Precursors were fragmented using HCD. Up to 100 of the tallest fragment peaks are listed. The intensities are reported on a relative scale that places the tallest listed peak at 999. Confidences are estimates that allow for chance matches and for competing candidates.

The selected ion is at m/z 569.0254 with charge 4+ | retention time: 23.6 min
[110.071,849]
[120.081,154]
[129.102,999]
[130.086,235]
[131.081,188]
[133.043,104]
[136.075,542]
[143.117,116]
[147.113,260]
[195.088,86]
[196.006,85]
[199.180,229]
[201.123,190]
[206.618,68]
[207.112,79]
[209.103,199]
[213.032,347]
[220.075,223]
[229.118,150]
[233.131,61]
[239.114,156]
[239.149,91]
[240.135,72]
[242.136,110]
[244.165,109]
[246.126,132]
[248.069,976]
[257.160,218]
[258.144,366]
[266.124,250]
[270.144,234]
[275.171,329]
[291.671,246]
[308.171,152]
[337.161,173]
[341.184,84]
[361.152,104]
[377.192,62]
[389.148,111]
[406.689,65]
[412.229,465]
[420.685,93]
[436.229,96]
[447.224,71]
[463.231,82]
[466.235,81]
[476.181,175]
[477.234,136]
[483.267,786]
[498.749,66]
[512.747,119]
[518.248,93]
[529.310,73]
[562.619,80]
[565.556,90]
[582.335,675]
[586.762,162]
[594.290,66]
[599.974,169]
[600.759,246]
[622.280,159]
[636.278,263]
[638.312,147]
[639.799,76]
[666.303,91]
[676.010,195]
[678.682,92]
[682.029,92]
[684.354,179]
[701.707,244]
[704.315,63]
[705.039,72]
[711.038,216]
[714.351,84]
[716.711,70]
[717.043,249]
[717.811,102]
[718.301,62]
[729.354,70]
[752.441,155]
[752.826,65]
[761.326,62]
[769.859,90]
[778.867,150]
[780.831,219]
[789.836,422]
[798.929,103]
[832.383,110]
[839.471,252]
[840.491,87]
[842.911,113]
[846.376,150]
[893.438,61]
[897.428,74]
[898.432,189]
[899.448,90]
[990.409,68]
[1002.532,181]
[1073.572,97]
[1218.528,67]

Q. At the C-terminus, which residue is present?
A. Residue: lysine (K).

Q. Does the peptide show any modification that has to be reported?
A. Yes, this peptide has carbamidomethylation on C2 and carbamidomethylation on C8.

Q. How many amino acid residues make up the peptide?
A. Length: 20 residues.

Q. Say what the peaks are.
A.
mz,ion
147.113,y1 +K
275.171,y2 +Q
412.229,y3 +H
206.618,y3++
483.267,y4 +A
242.136,y4++
582.335,y5 +V
291.671,y5++
752.441,y7 +GI
839.471,y8 +S
1002.532,y9 +Y
1073.572,y10 +A
714.351,y13++ +C(cam)GH
778.867,y14++ +E
842.911,y15++ +K
899.448,y16++ +L
599.974,y16+++
638.312,y17+++ +D
676.010,y18+++ +L
729.354,y19+++ +C(cam)
248.069,b2 +SC(cam)
361.152,b3 +L
476.181,b4 +D
600.759,b10++
636.278,b11++ +A
717.811,b12++ +Y
761.326,b13++ +S
789.836,b14++ +G
846.376,b15++ +I
129.102,y1-H2O
130.086,y1-NH3
257.160,y2-H2O
258.144,y2-NH3
466.235,y4-NH3
769.859,y14-H2O++
780.831,b14-H2O++
220.075,a2
195.088,int GH
201.123,int LD-CO
209.103,int HA
229.118,int LD
266.124,int HQ
308.171,int VAH
337.161,int AHQ
389.148,int C(cam)LD
436.229,int VAHQ
110.071,immonium H
133.043,immonium C(cam)
136.075,immonium Y

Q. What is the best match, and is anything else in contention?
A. SC(cam)LDLKEC(cam)GHAYSGIVAHQK
ID confidence: 0.99

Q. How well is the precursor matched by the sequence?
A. The theoretical m/z is 569.0255, which gives an error of -0.2 ppm.